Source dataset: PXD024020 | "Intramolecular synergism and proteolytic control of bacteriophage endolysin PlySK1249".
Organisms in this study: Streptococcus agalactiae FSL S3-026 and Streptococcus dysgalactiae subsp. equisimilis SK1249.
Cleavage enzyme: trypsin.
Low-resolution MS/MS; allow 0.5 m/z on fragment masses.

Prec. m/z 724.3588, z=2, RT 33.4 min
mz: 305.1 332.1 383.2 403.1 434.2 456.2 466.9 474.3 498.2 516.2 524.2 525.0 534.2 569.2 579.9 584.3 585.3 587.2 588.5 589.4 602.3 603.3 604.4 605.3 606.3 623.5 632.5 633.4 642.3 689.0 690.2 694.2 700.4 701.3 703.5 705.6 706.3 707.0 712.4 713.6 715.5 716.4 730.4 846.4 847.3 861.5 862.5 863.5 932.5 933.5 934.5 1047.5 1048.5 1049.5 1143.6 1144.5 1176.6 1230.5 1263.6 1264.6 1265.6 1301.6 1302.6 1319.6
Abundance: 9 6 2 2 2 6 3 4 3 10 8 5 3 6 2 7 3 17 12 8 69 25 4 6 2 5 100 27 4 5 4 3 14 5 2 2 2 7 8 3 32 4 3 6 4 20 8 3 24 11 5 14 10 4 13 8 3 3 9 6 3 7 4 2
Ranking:
#1 AISEDAMKPAESAK - very high
Modifications: none
Calculated mass: 1446.7024 Da
Share of listed intensity explained: 77%
Bonds covered: 12 of 13
Order taken from the database: P9-A10
What each peak is:
305.1 → y(3)+
383.2 → b(4)-H2O+
434.2 → y(4)+
466.9 → y(9)++
498.2 → b(5)-H2O+
516.2 → b(5)+
524.2 → y(10)++
569.2 → b(6)-H2O+
584.3 → y(6)-H2O+
587.2 → b(6)+
602.3 → y(6)+
603.3 → y(6)+ 13C
632.5 → y(12)++
689.0 → y(13)++
700.4 → b(7)-H2O+
701.3 → b(7)-H2O+ 13C
712.4 → y(7)-H2O+
713.6 → y(7)-H2O+ 13C
715.5 → p-H2O++
730.4 → y(7)+
846.4 → b(8)+
847.3 → b(8)+ 13C
861.5 → y(8)+
862.5 → y(8)+ 13C
932.5 → y(9)+
933.5 → y(9)+ 13C
1047.5 → y(10)+
1048.5 → y(10)+ 13C
1143.6 → b(11)+
1144.5 → b(11)+ 13C
1176.6 → y(11)+
1230.5 → b(12)+
1263.6 → y(12)+
1264.6 → y(12)+ 13C
1301.6 → b(13)+
1302.6 → b(13)+ 13C